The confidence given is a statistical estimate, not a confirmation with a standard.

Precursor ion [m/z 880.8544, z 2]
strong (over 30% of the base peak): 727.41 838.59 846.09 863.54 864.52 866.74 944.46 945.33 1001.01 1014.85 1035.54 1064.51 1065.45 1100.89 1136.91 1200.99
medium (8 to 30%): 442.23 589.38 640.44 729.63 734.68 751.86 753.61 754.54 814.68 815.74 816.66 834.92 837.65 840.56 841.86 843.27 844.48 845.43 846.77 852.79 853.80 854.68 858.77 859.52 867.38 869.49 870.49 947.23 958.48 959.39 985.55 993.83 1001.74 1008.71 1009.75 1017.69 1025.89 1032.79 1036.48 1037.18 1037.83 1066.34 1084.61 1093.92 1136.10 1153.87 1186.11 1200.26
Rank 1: unidentified
Observed mass: 1759.694 Da

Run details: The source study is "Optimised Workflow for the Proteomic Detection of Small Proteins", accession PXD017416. The biological source of the sample is Bacillus subtilis subsp. subtilis str. 168. Sample details: strain: 168 trp+; material: cells; extract: Lys-C digest; method: LTQ Orbitrap Elite, CID. Fragmentation by CID. Fragment tolerance: 0.5 m/z.